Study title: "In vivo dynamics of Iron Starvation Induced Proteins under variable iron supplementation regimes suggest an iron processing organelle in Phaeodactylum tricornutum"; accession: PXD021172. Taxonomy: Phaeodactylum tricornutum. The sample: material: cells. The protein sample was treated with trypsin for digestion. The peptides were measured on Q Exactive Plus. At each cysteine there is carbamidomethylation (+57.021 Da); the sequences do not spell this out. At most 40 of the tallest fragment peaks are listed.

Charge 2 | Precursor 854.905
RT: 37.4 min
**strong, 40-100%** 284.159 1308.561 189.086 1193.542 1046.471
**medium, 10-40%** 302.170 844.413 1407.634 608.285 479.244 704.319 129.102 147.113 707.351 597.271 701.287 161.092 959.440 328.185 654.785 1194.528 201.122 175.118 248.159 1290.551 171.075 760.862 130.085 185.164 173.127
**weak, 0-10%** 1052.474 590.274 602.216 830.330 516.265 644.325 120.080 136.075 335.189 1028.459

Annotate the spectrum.
147.113 [y1], 248.159 [y2], 335.189 [y3], 479.244 [y5], 608.285 [y6], 707.351 [y7], 844.413 [y8], 959.440 [y9], 1046.471 [y10], 1193.542 [y11], 597.271 [y11^2+], 1308.561 [y12], 654.785 [y12^2+], 1407.634 [y13], 704.319 [y13^2+], 760.862 [y14^2+], 189.086 [b2], 302.170 [b3], 516.265 [b5], 129.102 [y1-H2O], 130.085 [y1-NH3], 590.274 [y6-H2O], 1028.459 [y10-H2O], 1290.551 [y12-H2O], 171.075 [b2-H2O], 284.159 [b3-H2O], 161.092 [a2], 173.127 [internal-SI-CO], 201.122 [internal-SI], 328.185 [internal-IVD], 120.080 [immonium F]

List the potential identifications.
TSIVDFSDHVEGSSTK
How sure: firm, 99%
Lower-ranked matches: none

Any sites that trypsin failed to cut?
No, none.

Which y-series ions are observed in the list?
y1, y2, y3, y5, y6, y7, y8, y9, y10, y11, y12, y13 and y14.

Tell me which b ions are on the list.
b2, b3 and b5.

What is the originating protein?
Uncharacterized protein (PTTT1_LOCUS53804, A0A8J9U042), residues 61 to 76.